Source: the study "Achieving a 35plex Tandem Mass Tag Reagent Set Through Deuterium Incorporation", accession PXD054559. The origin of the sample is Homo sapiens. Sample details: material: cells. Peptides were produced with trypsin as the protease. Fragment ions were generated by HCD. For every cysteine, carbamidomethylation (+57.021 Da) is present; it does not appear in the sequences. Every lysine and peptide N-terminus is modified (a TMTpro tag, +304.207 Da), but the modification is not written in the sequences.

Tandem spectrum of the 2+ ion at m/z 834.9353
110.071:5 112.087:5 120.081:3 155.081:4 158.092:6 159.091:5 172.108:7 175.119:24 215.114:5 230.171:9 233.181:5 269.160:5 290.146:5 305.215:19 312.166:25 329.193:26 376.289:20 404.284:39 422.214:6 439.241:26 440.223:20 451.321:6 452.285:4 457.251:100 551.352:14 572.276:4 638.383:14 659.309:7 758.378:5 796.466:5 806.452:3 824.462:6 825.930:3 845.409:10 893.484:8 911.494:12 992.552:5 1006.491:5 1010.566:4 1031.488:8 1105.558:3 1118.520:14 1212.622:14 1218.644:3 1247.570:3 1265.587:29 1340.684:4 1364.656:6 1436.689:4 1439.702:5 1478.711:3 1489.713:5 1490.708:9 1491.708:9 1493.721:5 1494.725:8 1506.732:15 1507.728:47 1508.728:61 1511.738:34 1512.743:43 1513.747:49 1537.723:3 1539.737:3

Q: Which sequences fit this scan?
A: VFSWSVSDQPGR (99%)

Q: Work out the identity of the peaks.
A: y1 at 175.12; y3 at 329.19; y4 at 457.25; y5 at 572.28; y6 at 659.31; y7 at 758.38; y8 at 845.41; y9 at 1031.49; y10 at 1118.52; y11 at 1265.59; b1 at 404.28; b2 at 551.35; b3 at 638.38; b4 at 824.46; b5 at 911.49; b6 at 1010.57; b8 at 1212.62; b9 at 1340.68; y1-17 at 158.09; y2-17 at 215.11; y3-17 at 312.17; y4-18 at 439.24; y4-17 at 440.22; y11-18 at 1247.57; b4-18 at 806.45; b5-18 at 893.48; b6-18 at 992.55; a1 at 376.29; a4 at 796.47; precursor-18(2+) at 825.93; internal PG at 155.08; imm. R-17 at 112.09; imm. F at 120.08; imm. W at 159.09; whole tag at 305.22

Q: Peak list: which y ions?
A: y1, y3, y4, y5, y6, y7, y8, y9, y10 and y11.